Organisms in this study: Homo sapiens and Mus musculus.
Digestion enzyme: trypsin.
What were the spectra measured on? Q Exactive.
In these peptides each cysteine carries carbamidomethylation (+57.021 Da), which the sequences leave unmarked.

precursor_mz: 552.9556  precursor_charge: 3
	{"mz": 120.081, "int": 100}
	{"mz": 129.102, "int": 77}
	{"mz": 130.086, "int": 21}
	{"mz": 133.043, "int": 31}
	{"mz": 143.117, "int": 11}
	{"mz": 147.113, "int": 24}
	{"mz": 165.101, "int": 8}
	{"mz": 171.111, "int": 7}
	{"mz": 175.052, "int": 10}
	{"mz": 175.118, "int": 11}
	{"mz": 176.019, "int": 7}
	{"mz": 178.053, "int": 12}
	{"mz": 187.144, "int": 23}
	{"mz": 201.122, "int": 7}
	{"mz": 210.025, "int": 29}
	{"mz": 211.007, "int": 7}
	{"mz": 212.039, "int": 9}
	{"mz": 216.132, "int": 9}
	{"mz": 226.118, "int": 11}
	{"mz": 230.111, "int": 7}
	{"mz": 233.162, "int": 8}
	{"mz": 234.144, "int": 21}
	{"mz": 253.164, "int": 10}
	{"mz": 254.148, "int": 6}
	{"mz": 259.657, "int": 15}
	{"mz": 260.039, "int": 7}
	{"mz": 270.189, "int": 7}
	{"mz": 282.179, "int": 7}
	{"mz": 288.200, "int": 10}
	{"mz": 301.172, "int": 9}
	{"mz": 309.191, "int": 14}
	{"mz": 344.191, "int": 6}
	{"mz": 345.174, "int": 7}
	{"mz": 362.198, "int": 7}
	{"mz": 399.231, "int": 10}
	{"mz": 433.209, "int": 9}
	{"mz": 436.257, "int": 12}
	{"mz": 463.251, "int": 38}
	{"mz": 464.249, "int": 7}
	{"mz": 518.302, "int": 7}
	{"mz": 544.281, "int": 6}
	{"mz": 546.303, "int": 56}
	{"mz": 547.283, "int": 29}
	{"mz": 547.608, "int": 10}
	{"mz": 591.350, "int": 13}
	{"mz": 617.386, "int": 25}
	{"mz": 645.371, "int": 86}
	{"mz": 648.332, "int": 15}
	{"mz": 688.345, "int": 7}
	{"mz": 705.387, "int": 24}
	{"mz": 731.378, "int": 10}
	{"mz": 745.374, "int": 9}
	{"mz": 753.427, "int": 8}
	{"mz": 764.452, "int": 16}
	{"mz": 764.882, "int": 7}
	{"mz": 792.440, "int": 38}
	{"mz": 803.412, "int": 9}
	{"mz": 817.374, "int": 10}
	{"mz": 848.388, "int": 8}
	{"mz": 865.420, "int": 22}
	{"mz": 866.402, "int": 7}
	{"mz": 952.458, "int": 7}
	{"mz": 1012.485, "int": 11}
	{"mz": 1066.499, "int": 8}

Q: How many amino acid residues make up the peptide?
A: Residues: 13.

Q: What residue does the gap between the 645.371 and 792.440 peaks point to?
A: The step is 147.069; phenylalanine (F) has residue mass 147.068 and matches it.

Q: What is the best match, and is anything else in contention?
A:
1. LREFVFCNKTQSK [0.99]

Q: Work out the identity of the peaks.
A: 147.113 -> y1 | 234.144 -> y2 | 362.198 -> y3 | 463.251 -> y4 | 591.350 -> y5 | 705.387 -> y6 | 865.420 -> y7 | 433.209 -> y7^2 | 1012.485 -> y8 | 270.189 -> b2 | 399.231 -> b3 | 546.303 -> b4 | 645.371 -> b5 | 792.440 -> b6 | 952.458 -> b7 | 1066.499 -> b8 | 648.332 -> b10^2 | 129.102 -> y1-H2O | 130.086 -> y1-NH3 | 216.132 -> y2-H2O | 344.191 -> y3-H2O | 345.174 -> y3-NH3 | 848.388 -> y7-NH3 | 253.164 -> b2-NH3 | 547.283 -> prec-NH3^3 | 230.111 -> int TQ | 120.081 -> F immonium | 133.043 -> C(cam) immonium

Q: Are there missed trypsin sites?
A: Yes, 2: after R2 and K9.

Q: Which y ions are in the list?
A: y1, y2, y3, y4, y5, y6, y7 and y8.

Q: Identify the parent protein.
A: Large ribosomal subunit protein bL35m (MRPL35, Q9NZE8, Homo sapiens), residues 144 to 156.